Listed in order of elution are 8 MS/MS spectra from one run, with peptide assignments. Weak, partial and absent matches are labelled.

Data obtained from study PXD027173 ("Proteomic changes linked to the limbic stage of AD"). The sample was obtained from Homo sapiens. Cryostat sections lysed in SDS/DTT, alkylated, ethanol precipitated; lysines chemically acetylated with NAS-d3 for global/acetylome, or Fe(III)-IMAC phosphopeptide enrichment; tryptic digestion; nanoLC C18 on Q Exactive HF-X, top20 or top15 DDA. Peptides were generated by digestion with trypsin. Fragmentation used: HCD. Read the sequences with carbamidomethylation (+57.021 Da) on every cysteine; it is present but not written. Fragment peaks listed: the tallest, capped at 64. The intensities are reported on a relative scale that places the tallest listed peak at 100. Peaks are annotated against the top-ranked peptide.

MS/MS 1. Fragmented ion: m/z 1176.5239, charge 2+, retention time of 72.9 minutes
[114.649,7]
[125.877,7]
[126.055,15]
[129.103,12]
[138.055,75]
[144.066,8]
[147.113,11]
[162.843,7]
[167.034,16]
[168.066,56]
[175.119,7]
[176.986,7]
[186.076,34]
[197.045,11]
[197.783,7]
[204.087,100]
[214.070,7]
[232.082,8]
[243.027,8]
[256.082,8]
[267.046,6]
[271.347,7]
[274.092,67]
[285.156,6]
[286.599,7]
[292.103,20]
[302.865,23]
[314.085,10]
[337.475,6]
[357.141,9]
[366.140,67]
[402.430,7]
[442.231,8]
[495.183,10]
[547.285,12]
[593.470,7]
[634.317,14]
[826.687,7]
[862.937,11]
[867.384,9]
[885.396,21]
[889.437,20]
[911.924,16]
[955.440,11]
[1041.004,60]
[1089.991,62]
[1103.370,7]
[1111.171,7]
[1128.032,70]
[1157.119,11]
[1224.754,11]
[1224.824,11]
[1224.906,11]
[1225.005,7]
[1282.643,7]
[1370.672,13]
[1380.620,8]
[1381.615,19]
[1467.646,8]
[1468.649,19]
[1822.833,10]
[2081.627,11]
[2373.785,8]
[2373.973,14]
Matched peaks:
ion	m/z
y1	175.119
y5	547.285
y6	634.317
b10-H2O	867.384
b10	885.396
y9	889.437
y13-H3PO4	1282.643
y13	1380.620
y14	1467.646
Plausible peptides:
1. SSPGDSPSAVSPNLS[+79.9663]PSASPTSSR: 0.90
Precursor error: +2.3 ppm; Matched intensity: 9%; Bond coverage: 6 of 23; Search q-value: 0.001; Source protein: Inositol 1,4,5-triphosphate receptor associated 1 (IRAG1, Q9Y6F6); Residues: 175-198

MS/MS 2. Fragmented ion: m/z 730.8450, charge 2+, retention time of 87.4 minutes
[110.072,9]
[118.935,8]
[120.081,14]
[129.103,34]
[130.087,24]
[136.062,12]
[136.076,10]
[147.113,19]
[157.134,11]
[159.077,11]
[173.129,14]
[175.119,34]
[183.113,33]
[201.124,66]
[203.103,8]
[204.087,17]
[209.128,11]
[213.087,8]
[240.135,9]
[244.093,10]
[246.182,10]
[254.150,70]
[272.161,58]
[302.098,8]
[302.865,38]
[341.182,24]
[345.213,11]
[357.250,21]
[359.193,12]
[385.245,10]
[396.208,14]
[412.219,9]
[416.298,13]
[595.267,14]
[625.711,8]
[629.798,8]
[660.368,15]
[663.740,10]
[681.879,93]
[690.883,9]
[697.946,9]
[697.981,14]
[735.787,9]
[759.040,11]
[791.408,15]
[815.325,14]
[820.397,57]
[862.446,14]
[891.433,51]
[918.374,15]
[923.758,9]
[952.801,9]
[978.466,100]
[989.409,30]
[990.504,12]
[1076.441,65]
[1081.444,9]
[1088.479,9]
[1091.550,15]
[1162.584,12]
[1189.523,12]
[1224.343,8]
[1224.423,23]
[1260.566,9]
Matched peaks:
ion	m/z
Imm-Y	136.076
internal-SA	159.077
a2	173.129
y1	175.119
b2-H2O	183.113
b2	201.124
internal-NE	244.093
b3-H2O	254.150
b3	272.161
a4	357.250
internal-SALS	359.193
b4	385.245
y10 2+	595.267
y7-H3PO4	820.397
y8-H3PO4	891.433
y7	918.374
y9-H3PO4	978.466
y8	989.409
y9	1076.441
y10-H3PO4	1091.550
y11-H3PO4	1162.584
y10	1189.523
y11	1260.566
Plausible peptides:
1. LSALSAGS[+79.9663]NEYLR: 0.99
Precursor error: +3.2 ppm; Matched intensity: 54%; Bond coverage: 6 of 12; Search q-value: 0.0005; Source protein: Mitogen-activated protein kinase kinase kinase 5 (MAP3K5, Q99683); Residues: 951-963

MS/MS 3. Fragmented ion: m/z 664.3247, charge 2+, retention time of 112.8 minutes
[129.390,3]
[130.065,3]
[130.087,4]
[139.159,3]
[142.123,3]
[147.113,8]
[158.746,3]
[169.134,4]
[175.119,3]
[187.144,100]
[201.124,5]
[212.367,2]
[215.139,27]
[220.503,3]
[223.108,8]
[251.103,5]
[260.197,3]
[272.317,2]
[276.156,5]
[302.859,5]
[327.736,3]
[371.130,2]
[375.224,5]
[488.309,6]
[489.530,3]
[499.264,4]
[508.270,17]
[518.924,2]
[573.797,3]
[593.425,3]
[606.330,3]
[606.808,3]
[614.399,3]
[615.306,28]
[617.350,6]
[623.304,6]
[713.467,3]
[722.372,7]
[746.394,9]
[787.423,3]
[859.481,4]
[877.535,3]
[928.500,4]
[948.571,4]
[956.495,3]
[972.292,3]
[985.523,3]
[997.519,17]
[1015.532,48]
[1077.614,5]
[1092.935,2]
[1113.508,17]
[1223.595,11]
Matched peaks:
ion	m/z
y1-NH3	130.087
y1	147.113
a2	187.144
internal-IS	201.124
b2	215.139
y2	276.156
y3	375.224
y4	488.309
y9-H3PO4 2+	508.270
y5	617.350
y6	746.394
y7	859.481
y8-H3PO4	928.500
y9-H3PO4	1015.532
y9	1113.508
Plausible peptides:
1. TISS[+79.9663]LEEIVEK: 0.95
2. TIS[+79.9663]SLEEIVEK: 0.05
Localization is not certain.
Precursor error: +2.2 ppm; Matched intensity: 60%; Bond coverage: 8 of 10; Source protein: Transmembrane protein 192 (TMEM192, Q8IY95); Residues: 227-237

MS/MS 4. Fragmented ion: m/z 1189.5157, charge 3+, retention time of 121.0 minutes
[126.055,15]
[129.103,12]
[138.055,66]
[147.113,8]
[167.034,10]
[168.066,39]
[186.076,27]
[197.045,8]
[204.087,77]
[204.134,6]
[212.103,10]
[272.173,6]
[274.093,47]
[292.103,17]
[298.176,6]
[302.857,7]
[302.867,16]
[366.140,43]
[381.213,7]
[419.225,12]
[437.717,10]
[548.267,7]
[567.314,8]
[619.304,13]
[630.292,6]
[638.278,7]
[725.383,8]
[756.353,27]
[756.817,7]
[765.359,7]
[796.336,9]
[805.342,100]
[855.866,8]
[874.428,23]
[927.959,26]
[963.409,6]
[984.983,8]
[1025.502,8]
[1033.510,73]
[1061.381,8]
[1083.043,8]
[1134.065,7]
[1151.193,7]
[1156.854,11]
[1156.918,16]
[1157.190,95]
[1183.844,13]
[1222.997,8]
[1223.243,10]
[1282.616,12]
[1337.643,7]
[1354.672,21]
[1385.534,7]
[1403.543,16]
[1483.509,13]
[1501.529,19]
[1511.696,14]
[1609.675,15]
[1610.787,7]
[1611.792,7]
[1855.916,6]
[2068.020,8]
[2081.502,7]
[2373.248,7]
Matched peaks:
ion	m/z
y1-H2O	129.103
y1	147.113
y4	567.314
y15 2+	927.959
y16 2+	984.983
y17 2+	1033.510
y18 2+	1083.043
precursor-H3PO4 3+	1156.854
precursor-NH3 3+	1183.844
y10	1282.616
b13-H3PO4	1403.543
b13-H2O	1483.509
b13	1501.529
y13	1610.787
y13 isotope	1611.792
Plausible peptides:
1. GDEDT[+79.9663]KDDSEETVPNPFSQLTDQELEEYKK: 0.50
2. GDEDTKDDS[+79.9663]EETVPNPFSQLTDQELEEYKK: 0.35
3. something unlisted: 0.15
Localization is not certain.
Source protein: Beta-adducin (ADD2, P35612); Residues: 541-570

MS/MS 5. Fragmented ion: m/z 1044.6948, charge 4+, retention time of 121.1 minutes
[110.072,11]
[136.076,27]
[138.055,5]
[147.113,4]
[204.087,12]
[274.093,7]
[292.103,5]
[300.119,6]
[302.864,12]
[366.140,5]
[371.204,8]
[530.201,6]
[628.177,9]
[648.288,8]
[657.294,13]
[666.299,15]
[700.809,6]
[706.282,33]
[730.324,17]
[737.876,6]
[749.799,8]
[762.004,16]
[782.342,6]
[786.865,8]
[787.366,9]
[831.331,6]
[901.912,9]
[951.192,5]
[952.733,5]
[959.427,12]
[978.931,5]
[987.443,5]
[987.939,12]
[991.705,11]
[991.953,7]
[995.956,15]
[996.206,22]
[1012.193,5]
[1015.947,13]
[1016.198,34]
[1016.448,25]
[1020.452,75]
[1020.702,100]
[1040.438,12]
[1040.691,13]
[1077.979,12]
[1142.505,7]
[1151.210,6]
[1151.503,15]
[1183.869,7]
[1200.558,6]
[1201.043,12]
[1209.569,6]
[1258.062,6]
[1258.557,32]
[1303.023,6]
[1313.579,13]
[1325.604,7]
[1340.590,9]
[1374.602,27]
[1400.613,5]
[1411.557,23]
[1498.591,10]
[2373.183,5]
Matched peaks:
ion	m/z
Imm-H	110.072
Imm-Y	136.076
y1	147.113
internal-PSD	300.119
y3	371.204
b5-H3PO4	530.201
b5	628.177
y12-H3PO4 2+	657.294
y13-H3PO4 2+	700.809
y12 2+	706.282
b14 2+	730.324
b15-H3PO4 2+	737.876
y13 2+	749.799
y14-H3PO4 2+	782.342
b15 2+	786.865
b15 2+ isotope	787.366
y14 2+	831.331
b17 2+	901.912
b19-NH3 2+	978.931
b19 2+	987.443
precursor-NH3 4+	1040.438
precursor-NH3 4+ isotope	1040.691
b21-NH3 2+	1077.979
b22-NH3 2+	1142.505
b23 2+	1200.558
b24 2+	1258.062
y12-H3PO4	1313.579
b26-NH3 2+	1374.602
y13-H3PO4	1400.613
y12	1411.557
y13	1498.591
Plausible peptides:
1. [-17.0265]-QS[+79.9663]PDHPTVGAGVLHITENGPTEVDYSPSDMQDS[+79.9663]SLSHK: 0.35
2. [-17.0265]-QS[+79.9663]PDHPTVGAGVLHITENGPTEVDYSPSDMQDSS[+79.9663]LSHK: 0.35
3. [-17.0265]-QS[+79.9663]PDHPTVGAGVLHITENGPTEVDYSPS[+79.9663]DMQDSSLSHK: 0.20
4. something unlisted: 0.10
Localization is not certain.
Source protein: Microtubule-associated protein 1B (MAP1B, P46821); Residues: 1665-1702

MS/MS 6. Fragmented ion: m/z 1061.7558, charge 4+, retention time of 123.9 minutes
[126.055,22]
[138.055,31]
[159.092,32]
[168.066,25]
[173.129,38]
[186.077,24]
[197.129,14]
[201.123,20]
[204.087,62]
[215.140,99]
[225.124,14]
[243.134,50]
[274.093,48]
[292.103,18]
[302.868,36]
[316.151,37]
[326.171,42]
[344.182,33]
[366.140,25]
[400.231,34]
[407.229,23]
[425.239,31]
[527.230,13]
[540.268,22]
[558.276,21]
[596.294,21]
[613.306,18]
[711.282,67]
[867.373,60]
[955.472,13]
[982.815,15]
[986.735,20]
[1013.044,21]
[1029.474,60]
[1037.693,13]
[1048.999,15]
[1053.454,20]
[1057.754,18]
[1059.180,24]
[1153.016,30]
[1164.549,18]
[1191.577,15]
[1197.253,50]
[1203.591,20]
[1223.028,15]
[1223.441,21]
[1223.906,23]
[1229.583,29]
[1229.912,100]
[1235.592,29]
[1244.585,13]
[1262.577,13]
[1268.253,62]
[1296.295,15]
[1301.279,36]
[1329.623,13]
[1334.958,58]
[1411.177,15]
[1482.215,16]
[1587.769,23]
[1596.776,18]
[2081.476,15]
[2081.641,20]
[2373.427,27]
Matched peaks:
ion	m/z
Imm-W	159.092
a2	215.140
b2-H2O	225.124
b2	243.134
internal-TVD	316.151
b3-H2O	326.171
b3	344.182
y3	400.231
b4-H2O	425.239
y9 2+	527.230
b5-H2O	540.268
b5	558.276
y6-H3PO4	613.306
y6	711.282
y8	867.373
b10	955.472
y9	1053.454
y33 3+	1229.583
y33 3+ isotope	1229.912
y25-H3PO4 2+	1411.177
Plausible peptides:
1. ELTVDPTAAGDVRPIMHHPPNQIDDLETQWGVGSS[+79.9663]PQR: 0.75
2. ELTVDPTAAGDVRPIMHHPPNQIDDLETQWGVGS[+79.9663]SPQR: 0.10
Localization is not certain.
Source protein: Kinesin-like protein KIF2A (KIF2A, O00139); Residues: 552-589

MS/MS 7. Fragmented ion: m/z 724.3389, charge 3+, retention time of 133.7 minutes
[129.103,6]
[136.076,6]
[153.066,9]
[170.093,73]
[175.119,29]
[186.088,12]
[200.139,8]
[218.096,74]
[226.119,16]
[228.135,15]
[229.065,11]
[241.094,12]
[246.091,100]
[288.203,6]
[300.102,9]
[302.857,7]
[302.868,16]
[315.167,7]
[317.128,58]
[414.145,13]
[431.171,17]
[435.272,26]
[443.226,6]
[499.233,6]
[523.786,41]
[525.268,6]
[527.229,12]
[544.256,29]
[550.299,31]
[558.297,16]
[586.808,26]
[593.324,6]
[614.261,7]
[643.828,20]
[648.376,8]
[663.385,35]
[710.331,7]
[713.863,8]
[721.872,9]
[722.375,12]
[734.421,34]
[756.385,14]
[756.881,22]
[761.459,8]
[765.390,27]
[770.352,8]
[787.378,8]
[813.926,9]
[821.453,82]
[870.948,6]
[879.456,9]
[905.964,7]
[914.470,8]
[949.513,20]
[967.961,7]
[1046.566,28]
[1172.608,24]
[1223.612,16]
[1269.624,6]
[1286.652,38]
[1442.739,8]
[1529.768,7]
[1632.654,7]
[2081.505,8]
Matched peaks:
ion	m/z
y1	175.119
internal-AN	186.088
internal-NL-CO	200.139
a2	218.096
internal-PQ	226.119
internal-NL	228.135
b2-NH3	229.065
b2	246.091
y2	288.203
b3-NH3	300.102
internal-NLS	315.167
b3	317.128
b4-NH3	414.145
b4	431.171
y3	435.272
y9 2+	523.786
b5-NH3	527.229
b5	544.256
y4	550.299
y10-H3PO4 2+	558.297
y11-H3PO4 2+	586.808
b6-NH3	614.261
y12-H3PO4 2+	643.828
y5	663.385
y14-H3PO4 2+	721.872
y14-H3PO4 2+ isotope	722.375
y6	734.421
y15-H3PO4 2+	765.390
b8-NH3	770.352
b8	787.378
y7	821.453
y18-H3PO4 2+	914.470
y8	949.513
y9	1046.566
y11-H3PO4	1172.608
y12-H3PO4	1286.652
y14-H3PO4	1442.739
y15-H3PO4	1529.768
Plausible peptides:
1. NMANLSGVNGS[+79.9663]PQSALDFIR: 0.99
Precursor error: +3.2 ppm; Matched intensity: 76%; Bond coverage: 14 of 19; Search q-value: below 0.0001; Source protein: Glutamate receptor ionotropic, NMDA 2B (GRIN2B, Q13224); Residues: 907-926

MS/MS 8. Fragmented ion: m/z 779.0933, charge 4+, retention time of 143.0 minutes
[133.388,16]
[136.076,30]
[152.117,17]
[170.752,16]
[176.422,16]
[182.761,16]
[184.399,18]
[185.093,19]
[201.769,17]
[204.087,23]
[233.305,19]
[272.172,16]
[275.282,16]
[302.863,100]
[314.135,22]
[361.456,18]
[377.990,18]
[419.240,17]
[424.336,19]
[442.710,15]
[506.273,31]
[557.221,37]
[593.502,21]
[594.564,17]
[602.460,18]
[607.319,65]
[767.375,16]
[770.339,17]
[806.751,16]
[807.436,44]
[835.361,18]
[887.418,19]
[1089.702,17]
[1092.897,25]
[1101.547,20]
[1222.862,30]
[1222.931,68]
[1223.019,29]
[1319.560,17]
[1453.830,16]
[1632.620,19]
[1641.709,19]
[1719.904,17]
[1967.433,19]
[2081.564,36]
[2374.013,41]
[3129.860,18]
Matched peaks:
ion	m/z
Imm-Y	136.076
b2	185.093
y2	272.172
b3	314.135
y3	419.240
y4	506.273
b5	557.221
y5	607.319
y7	807.436
y9	1101.547
Plausible peptides:
1. [+42.0106]-AAENEASQESALGAYS[+79.9663]PVDYMSITSFPR: 0.35
2. [+42.0106]-AAENEASQESALGAY[+79.9663]SPVDYMSITSFPR: 0.20
3. [+42.0106]-AAENEAS[+79.9663]QESALGAYSPVDYMSITSFPR: 0.15
4. [+42.0106]-AAENEASQES[+79.9663]ALGAYSPVDYMSITSFPR: 0.15
5. something unlisted: 0.15
Localization is not certain.
Source protein: Glutathione hydrolase 7 (GGT7, Q9UJ14); Residues: 2-29